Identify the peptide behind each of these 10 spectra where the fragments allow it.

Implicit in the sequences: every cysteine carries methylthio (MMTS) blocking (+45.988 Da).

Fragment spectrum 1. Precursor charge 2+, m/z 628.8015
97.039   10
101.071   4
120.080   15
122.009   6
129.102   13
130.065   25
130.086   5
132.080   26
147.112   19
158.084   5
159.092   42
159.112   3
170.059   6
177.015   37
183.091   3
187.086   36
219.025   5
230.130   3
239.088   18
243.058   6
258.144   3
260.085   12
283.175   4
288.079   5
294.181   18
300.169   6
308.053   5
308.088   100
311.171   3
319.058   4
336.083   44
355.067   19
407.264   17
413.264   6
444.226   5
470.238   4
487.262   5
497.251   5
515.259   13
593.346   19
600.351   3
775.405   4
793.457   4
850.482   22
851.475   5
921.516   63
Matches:
* CWAGSLWLFK (98%)
Calculated mass: 1255.5882 Da | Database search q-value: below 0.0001
Marked peaks: 120.080 immonium F; 122.009 a1; 129.102 y1-H2O; 130.086 y1-NH3; 147.112 y1; 159.092 immonium W; 258.144 int. GSL; 294.181 y2; 300.169 int. LW; 308.088 a2; 336.083 b2; 407.264 y3; 444.226 int. GSLW; 593.346 y4; 793.457 y6; 850.482 y7; 921.516 y8

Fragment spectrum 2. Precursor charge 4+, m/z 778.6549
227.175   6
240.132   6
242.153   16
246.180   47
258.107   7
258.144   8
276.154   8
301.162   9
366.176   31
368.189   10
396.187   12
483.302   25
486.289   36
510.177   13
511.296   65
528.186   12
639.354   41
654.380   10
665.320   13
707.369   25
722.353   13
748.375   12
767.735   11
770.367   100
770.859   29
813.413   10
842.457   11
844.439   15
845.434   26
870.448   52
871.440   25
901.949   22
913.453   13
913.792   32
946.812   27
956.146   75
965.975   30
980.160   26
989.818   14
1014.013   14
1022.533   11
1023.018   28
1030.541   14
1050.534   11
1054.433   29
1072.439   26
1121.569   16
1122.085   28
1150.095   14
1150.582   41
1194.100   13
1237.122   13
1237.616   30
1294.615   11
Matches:
* SRGPIQSSGPTIQDYLNRPRPTWEEVK (90%)
Calculated mass: 3110.5897 Da | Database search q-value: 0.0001
Marked peaks: 246.180 y2; 301.162 b3; 483.302 a5; 511.296 b5; 639.354 b6; 813.413 b8; 844.439 y13(2+); 870.448 b9; 901.949 y14(2+); 956.146 b25(3+); 965.975 y15(2+); 1014.013 y16-NH3(2+); 1022.533 y16(2+); 1050.534 b11-H2O; 1121.569 y18(2+); 1150.095 y19(2+); 1237.122 y21(2+); 1237.616 y21(2+) iso1

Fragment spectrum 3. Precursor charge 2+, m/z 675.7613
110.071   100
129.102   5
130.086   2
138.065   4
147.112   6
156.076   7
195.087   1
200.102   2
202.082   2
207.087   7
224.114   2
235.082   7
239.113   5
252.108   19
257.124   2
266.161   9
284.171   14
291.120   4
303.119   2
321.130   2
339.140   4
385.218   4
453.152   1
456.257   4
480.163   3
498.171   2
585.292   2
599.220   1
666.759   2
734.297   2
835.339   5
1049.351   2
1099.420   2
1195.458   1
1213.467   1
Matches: unknown

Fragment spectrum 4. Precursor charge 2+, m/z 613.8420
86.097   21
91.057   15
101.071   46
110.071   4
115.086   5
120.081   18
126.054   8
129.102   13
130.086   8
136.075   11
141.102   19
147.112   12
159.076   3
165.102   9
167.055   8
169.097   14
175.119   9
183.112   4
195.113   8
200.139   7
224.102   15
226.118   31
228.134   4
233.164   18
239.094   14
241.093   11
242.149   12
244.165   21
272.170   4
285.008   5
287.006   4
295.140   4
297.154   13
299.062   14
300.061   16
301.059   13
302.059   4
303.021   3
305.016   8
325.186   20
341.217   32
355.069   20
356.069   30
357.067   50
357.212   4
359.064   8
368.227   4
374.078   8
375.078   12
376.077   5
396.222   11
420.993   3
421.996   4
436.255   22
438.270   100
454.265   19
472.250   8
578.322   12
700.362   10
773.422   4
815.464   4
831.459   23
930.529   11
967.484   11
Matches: unassigned

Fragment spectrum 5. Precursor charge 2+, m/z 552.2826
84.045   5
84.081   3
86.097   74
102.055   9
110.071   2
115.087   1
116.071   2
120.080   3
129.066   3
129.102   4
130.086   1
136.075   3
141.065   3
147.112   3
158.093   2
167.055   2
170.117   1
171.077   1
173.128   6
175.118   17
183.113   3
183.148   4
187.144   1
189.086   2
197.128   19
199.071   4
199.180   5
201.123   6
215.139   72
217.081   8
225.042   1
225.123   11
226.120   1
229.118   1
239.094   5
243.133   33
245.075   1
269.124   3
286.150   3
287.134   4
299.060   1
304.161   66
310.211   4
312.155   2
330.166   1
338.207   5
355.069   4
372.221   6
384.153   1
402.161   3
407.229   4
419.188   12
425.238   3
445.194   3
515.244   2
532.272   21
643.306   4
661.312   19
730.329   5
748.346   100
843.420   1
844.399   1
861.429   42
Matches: not identified

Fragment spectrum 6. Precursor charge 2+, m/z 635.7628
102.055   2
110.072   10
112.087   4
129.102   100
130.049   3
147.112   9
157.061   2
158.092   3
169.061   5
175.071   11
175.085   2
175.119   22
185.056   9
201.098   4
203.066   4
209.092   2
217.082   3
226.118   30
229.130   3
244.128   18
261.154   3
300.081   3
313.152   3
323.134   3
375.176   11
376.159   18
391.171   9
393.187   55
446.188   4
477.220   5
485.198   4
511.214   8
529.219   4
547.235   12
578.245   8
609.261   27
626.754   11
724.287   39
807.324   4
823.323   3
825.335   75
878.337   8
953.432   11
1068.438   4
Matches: no peptide assigned

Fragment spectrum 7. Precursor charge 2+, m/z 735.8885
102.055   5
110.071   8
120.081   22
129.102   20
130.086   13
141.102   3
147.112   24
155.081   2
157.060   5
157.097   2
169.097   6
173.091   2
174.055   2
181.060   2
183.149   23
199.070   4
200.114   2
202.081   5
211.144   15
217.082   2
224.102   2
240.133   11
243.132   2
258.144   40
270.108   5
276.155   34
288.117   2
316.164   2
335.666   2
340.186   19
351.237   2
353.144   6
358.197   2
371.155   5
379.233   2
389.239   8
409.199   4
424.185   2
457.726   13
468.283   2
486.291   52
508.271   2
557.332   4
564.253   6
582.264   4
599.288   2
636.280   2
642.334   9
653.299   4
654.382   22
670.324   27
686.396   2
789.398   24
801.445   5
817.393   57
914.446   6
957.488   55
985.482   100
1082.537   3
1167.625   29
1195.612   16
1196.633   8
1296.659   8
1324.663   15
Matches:
* QAFHSKSAQPIEK (20%)
* QAFHSKSQAPIEK (10%)
* none of these (70%)
Marked peaks (top candidate): 102.055 immonium E; 110.071 immonium H; 120.081 immonium F; 129.102 y1-H2O; 130.086 y1-NH3; 147.112 y1; 183.149 int. PI-CO; 211.144 int. PI; 243.132 int. IE; 258.144 y2-H2O; 276.155 y2; 340.186 int. PIE; 389.239 y3; 468.283 y4-H2O; 486.291 y4; 957.488 a9; 985.482 b9; 1082.537 b10; 1167.625 a11; 1195.612 b11; 1296.659 a12; 1324.663 b12

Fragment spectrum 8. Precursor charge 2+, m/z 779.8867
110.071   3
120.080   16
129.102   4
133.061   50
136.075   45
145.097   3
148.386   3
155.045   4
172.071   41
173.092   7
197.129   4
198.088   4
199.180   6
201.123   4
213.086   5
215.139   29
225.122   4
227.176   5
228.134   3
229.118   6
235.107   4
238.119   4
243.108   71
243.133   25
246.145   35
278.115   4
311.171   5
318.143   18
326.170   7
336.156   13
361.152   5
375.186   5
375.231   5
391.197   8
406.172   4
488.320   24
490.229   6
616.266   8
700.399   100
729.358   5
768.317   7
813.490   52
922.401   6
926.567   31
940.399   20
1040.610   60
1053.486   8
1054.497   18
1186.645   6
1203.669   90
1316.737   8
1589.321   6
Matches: no confident match

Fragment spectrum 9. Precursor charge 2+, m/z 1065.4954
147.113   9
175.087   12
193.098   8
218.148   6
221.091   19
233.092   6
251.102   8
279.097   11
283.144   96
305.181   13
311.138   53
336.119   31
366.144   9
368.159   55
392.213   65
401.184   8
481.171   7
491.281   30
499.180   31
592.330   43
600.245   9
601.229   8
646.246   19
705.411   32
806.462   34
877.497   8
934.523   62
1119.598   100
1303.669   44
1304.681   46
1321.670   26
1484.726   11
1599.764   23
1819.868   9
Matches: unassigned

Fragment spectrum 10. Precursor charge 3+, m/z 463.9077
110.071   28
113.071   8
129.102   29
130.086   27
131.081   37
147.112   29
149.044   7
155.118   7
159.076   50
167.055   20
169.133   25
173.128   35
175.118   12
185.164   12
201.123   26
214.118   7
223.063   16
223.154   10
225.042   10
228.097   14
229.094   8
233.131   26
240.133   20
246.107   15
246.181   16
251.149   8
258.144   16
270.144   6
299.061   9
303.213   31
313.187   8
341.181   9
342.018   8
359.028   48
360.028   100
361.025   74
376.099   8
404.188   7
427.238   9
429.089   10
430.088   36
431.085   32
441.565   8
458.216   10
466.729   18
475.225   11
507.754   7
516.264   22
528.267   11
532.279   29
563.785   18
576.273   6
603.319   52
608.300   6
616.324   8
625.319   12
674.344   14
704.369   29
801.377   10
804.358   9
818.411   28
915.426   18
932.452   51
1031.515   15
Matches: unknown

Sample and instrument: Material from Homo sapiens was analysed. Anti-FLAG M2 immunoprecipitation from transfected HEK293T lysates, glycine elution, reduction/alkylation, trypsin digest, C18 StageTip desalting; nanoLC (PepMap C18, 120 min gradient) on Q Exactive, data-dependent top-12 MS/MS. Conditions of this sample: strain: HEK293T; material: cells (anti-FLAG immunoprecipitate); treatment: empty vector control; time: 48 h after transfection; extract: glycine eluate, trypsin digest. Enzyme used for proteolysis: trypsin. Spectra were acquired by HCD fragmentation; the instrument was Q Exactive.